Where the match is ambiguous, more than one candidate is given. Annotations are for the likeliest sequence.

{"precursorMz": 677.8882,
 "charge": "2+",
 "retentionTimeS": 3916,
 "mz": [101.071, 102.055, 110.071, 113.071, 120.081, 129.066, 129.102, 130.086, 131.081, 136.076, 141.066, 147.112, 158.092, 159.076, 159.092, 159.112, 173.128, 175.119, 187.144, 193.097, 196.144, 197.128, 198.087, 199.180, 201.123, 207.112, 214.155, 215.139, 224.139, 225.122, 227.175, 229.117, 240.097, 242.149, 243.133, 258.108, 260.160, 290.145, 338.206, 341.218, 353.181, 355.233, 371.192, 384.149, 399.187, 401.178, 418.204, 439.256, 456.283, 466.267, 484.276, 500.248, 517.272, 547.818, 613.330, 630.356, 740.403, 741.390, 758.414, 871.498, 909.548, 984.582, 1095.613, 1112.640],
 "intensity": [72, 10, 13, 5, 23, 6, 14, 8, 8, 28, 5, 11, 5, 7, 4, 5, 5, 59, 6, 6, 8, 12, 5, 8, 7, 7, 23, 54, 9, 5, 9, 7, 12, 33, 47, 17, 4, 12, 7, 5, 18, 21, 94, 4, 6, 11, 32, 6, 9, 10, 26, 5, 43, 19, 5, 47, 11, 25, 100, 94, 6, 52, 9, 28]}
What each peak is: 101.071 is Q immonium, 102.055 is E immonium, 158.092 is y1-17, 175.119 is y1, 199.180 is internal LI-28, 214.155 is internal QL-28, 215.139 is a2, 225.122 is b2-18, 227.175 is internal LI, 240.097 is internal EQ-18, 242.149 is internal QL, 243.133 is b2, 258.108 is internal EQ, 290.145 is y2, 341.218 is internal QLV, 353.181 is b3-18, 355.233 is internal QLI, 371.192 is b3, 401.178 is y3-17, 418.204 is y3, 456.283 is a4, 466.267 is b4-18, 484.276 is b4, 500.248 is y4-17, 517.272 is y4, 547.818 is y9-18^2, 613.330 is y5-17, 630.356 is y5, 740.403 is y6-18, 741.390 is y6-17, 758.414 is y6, 871.498 is y7, 984.582 is y8, 1095.613 is y9-17, 1112.640 is y9
Match: LEQLIQLVQDR - high, 99%
Molecular formula: C59H103N17O19 | Theoretical neutral mass: 1353.7616 Da | Protein: Transient receptor potential cation channel protein painless (pain, Q9W0Y6) | Neutral mass: 1353.762 Da | Order not shown by the fragments: L1-E2

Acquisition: The sample material stems from Drosophila melanogaster. Digestion of the proteins employed trypsin. The mass spectrometer used was Q Exactive, with HCD as the fragmentation method.